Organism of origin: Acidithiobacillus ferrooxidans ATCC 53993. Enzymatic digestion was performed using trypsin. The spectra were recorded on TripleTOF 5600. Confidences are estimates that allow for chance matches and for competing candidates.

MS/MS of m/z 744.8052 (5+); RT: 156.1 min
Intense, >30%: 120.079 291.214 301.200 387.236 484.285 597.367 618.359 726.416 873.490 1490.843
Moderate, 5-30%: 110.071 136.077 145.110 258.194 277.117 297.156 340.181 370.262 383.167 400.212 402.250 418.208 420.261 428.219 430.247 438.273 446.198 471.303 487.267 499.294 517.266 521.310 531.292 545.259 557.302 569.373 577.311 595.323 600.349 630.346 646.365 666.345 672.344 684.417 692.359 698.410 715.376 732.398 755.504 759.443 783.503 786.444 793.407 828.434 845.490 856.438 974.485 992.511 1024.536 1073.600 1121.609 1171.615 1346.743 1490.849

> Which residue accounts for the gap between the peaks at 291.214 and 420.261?
A difference of 129.047 is observed; it matches glutamate (E), residue mass 129.043.

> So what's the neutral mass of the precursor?
A neutral mass of 3718.990 Da follows from (m/z − 1.00728) × 5.

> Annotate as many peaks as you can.
291.21 is y1, 420.26 is y2, 521.31 is y3, 618.36 is y4, 732.40 is y5, 845.49 is y6, 1121.61 is y8, 1490.84 is y10, 258.19 is b1, 387.24 is b2, 484.29 is b3, 597.37 is b4, 726.42 is b5, 1024.54 is b9, 1171.62 is b10, 402.25 is y2-H2O, 600.35 is y4-H2O, 715.38 is y5-NH3, 786.44 is y11-H2O++, 277.12 is internal-FE, 646.37 is internal-PK[iTRAQ4plex]EF, 873.49 is internal-PK[iTRAQ4plex]EFIN, 120.08 is imm(F), 145.11 is whole tag

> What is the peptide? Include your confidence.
{"[iTRAQ4plex]-LEPLEPGSGFVFENGVVGGTVPK[iTRAQ4plex]EFINPTEK[iTRAQ4plex]": 0.99}

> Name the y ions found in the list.
y1, y2, y3, y4, y5, y6, y8 and y10.

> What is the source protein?
Elongation factor G (fusA, B5ELX6), residues 520 to 550.

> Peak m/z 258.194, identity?
Peak at m/z 258.194, assigned b1: the first residue (L), charge 1+.